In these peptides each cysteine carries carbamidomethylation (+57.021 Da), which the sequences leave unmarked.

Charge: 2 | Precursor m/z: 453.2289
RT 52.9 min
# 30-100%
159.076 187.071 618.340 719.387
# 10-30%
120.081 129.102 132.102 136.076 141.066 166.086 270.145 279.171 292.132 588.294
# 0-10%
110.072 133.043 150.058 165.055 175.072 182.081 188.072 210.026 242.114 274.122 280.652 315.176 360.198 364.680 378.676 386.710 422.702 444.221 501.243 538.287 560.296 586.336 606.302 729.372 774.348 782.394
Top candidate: DATGRICL
Match confidence: confident, 99%
Modified residues: only the fixed ones
Calculated monoisotopic mass: 904.4437 Da
Error: -0.4 ppm
Share of listed intensity explained: 64%
Source protein: Fibrillin-1 (FBN1, P35555)
Residues: 944-951
Taxon: Homo sapiens
Stretches of unproven order: D1-A2, G4-R5
Peak annotations: 132.102 y1, 133.043 Imm-C(cam), 159.076 a2, 187.071 b2, 274.122 y2-H2O, 292.132 y2, 315.176 int. TGR, 360.198 y6 2+, 378.676 b7-H2O 2+, 386.710 y7-H2O 2+, 444.221 precursor-H2O 2+, 501.243 b5, 618.340 y5, 719.387 y6

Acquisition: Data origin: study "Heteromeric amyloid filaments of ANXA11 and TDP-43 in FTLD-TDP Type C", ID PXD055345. Organism: Homo sapiens. Sample details: material: prefrontal cortex, sarkosyl-insoluble filament extract; clinical group: FTLD-TDP type C; extract: sarkosyl-insoluble, chymotrypsin digest; fraction: 1. Digestion of the proteins employed chymotrypsin. Data were collected with HCD fragmentation on Q Exactive Plus.